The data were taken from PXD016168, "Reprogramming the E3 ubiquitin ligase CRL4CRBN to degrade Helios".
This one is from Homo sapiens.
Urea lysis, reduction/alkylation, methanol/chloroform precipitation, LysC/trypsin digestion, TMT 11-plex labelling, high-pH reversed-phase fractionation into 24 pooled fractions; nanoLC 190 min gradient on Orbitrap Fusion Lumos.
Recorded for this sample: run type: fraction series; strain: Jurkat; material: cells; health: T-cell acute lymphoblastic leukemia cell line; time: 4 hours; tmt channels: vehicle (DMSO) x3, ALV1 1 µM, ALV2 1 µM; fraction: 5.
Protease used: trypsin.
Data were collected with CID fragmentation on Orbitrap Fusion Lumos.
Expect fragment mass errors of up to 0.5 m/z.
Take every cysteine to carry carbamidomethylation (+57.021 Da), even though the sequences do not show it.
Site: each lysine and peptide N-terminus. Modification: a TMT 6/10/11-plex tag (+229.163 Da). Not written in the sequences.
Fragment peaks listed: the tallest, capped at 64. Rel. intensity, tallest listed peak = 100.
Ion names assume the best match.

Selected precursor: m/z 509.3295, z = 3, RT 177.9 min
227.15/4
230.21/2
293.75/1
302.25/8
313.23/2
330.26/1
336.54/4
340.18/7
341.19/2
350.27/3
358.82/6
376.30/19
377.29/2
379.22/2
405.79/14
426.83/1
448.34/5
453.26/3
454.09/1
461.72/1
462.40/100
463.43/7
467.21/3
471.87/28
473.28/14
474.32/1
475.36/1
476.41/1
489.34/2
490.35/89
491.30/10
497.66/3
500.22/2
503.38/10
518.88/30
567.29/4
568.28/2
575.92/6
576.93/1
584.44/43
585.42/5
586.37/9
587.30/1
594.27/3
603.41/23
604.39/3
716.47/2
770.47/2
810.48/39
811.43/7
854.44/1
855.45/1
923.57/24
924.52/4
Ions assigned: y1 +K 376.30 | y2 +N 490.35 | y3 +L 603.41 | y3++ 302.25 | y4++ +L 358.82 | y6++ +PE 471.87 | b4 584.44 | b6 +PE 810.48 | b6++ 405.79 | b7 +L 923.57 | b7++ 462.40 | b8++ +L 518.88 | b9++ +N 575.92 | y2-NH3 473.28 | y3-NH3 586.37 | p-H2O+++ 503.38 | y1 iso1 377.29 | y2-NH3 iso1 474.32 | y2 iso1 491.30 | y3-NH3 iso1 587.30 | y3 iso1 604.39 | b6 iso1 811.43 | b7 iso1 924.52
Putative peptide: LAGIPELLNK (secure, 99%)
Measured neutral mass: 1524.967 Da